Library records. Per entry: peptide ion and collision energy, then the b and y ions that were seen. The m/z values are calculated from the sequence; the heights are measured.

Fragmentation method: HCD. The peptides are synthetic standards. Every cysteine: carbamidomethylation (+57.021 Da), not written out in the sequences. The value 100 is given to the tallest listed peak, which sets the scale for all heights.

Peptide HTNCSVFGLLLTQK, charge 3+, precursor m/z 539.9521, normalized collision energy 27
919.561; 100 "y8"
772.493; 87 "y7"
699.288; 82 "b6"
602.387; 61 "y5"
489.303; 53 "y4"
600.219; 43 "b5"
903.378; 43 "b8"
376.219; 37 "y3"
460.284; 28 "y8(2+)"
1016.462; 24 "b9"
715.471; 23 "y6"
452.193; 22 "b8(2+)"
300.613; 16 "b5(2+)"
513.187; 12 "b4"
508.735; 11 "b9(2+)"
423.682; 9 "b7(2+)"
846.356; 9 "b7"
275.171; 7 "y2"
350.148; 7 "b6(2+)"
147.113; 6 "y1"
301.697; 6 "y5(2+)"
358.239; 5 "y6(2+)"
1018.630; 5 "y9"
1129.546; 5 "b10"
239.114; 4 "b2"
257.097; 4 "b4(2+)"
353.157; 4 "b3"
565.277; 3 "b10(2+)"
386.750; 1 "y7(2+)"

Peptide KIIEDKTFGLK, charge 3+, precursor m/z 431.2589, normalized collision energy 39
147.113; 100 "y1"
464.287; 83 "y4"
317.218; 76 "y3"
565.334; 72 "y5"
937.499; 48 "y8"
260.197; 28 "y2"
808.456; 28 "y7"
693.429; 24 "y6"
242.186; 14 "b2"
355.270; 10 "b3"
599.340; 10 "b5"
1050.583; 10 "y9"
525.795; 7 "y9(2+)"
347.218; 3 "y6(2+)"

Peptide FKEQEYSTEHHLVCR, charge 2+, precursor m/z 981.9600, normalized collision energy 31
1138.542; 100 "y9"
821.420; 93 "y6"
684.361; 86 "y5"
1301.606; 81 "y10"
844.378; 78 "y13(2+)"
547.302; 64 "y4"
434.218; 55 "y3"
1051.510; 54 "y8"
1430.648; 50 "y11"
908.426; 44 "y14(2+)"
175.119; 41 "y1"
335.150; 41 "y2"
276.171; 35 "b2"
950.463; 27 "y7"
1416.618; 27 "b11"
405.213; 25 "b3"
1687.749; 25 "y13"
1142.500; 24 "b9"
779.857; 16 "y12(2+)"
1529.702; 16 "b12"